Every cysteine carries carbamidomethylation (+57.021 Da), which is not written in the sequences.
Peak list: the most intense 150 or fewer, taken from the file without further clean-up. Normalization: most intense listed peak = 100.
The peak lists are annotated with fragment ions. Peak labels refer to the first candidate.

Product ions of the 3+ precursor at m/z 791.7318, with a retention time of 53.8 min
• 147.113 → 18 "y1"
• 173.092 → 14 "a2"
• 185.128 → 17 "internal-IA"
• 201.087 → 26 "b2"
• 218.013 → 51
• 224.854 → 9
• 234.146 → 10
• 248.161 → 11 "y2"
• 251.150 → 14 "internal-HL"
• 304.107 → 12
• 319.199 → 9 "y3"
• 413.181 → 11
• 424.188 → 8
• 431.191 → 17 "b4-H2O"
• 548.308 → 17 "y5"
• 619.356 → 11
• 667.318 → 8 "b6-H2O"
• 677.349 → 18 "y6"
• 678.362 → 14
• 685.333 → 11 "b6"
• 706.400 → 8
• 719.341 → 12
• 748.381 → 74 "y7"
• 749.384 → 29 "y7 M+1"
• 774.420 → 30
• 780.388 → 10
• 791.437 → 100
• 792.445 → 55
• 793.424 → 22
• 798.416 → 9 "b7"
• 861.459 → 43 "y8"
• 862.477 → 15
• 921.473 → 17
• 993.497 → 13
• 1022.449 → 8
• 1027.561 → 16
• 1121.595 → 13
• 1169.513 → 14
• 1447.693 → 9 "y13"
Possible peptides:
- EAFTVHLKPDENMIAETQATK (0.99)
Mods: none; Precursor error: +2.3 ppm; Bonds covered: 11 of 20; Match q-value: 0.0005; Neutral mass: 2372.174 Da; Stretches of unproven order: E1-A2, F3-H6, P9-M13, T17-Q18

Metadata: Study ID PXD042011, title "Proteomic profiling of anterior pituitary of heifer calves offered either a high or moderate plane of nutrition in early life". Sample: Bos taurus. Sample conditions: material: anterior pituitary; treatment: high plane of nutrition; time: 21 weeks of age. The protease here was trypsin. Tandem mass spectra were obtained on Q Exactive HF by means of HCD fragmentation.